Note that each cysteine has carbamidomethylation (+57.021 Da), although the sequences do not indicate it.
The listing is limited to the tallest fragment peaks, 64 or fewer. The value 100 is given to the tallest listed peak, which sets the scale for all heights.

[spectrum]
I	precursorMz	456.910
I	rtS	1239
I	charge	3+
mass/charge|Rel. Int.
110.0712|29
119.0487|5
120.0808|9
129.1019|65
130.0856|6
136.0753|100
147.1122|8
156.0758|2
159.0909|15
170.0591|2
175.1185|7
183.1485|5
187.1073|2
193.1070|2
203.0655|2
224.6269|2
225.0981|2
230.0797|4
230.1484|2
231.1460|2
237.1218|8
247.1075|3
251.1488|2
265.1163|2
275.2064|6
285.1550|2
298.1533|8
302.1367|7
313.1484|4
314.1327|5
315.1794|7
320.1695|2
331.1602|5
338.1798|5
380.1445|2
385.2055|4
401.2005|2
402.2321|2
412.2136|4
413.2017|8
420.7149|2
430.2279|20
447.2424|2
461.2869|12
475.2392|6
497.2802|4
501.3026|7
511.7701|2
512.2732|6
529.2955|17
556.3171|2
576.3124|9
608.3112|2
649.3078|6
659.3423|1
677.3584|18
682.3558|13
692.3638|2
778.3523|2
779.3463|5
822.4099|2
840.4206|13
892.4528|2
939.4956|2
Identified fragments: y1+ at 147.1122; y2+ at 275.2064; y3+ at 461.2869; y3++ at 231.1460; y4+ at 576.3124; y5+ at 677.3584; y6+ at 840.4206; y6++ at 420.7149; y7+ at 939.4956; b3+ at 331.1602; b4+ at 430.2279; b5+ at 529.2955; b6+ at 692.3638; y1-H2O+ at 129.1019; y1-NH3+ at 130.0856; y5-H2O+ at 659.3423; y6-H2O+ at 822.4099; b3-H2O+ at 313.1484; b3-NH3+ at 314.1327; b4-H2O+ at 412.2136; b4-NH3+ at 413.2017; b5-NH3+ at 512.2732; a4+ at 402.2321; a5+ at 501.3026; int. SD at 203.0655; int. YT-CO at 237.1218; int. YT-H2O at 247.1075; int. YT at 265.1163; int. WK at 315.1794; int. YTD at 380.1445; int. SDVV at 401.2005; Y immonium at 136.0753; W immonium at 159.0909
Peptide: KSDVVYTDWKK - almost certain, 99%
Mods: none
Intensity explained: 72%
Backbone bonds with an ion: 8 of 10
From protein: Alpha-1-acid glycoprotein 1 (ORM1, P02763)
Species: Homo sapiens
Measured neutral mass: 1367.708 Da
Order not fixed by the main ion series: K1-D3

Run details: The sample was obtained from Homo sapiens. Sample conditions: material: urine; clinical group: healthy; extract: protein fraction (ultrafiltration retentate, digested); fraction: fraction 7-9; method: LC-MS/MS, Q Exactive. Fragment ions were generated by HCD.